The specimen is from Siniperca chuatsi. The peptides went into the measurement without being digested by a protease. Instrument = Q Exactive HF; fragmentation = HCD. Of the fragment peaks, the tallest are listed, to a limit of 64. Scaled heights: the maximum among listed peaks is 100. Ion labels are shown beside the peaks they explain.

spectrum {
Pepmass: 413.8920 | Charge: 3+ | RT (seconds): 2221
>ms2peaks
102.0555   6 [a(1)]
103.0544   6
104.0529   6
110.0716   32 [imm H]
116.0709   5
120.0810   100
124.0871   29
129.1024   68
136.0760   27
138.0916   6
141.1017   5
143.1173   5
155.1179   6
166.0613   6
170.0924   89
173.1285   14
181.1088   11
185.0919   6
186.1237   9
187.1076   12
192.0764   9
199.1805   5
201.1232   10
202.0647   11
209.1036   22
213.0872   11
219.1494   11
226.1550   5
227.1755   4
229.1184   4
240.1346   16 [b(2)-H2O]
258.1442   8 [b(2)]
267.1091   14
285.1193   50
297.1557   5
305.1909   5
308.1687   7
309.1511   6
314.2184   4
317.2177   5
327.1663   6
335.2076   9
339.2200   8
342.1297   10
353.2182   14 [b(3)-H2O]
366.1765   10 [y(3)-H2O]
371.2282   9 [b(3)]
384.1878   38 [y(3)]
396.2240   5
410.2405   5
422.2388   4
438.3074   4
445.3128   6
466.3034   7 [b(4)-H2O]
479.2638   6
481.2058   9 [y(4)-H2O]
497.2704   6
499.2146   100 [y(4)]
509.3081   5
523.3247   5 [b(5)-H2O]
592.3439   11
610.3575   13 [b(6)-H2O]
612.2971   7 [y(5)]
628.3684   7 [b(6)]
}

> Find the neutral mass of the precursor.
1238.654 Da, from (m/z − 1.00728) × 3.

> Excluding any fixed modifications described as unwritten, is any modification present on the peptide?
Negative.

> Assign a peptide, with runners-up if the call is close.
EKLLGSLDIDH (secure, 99%)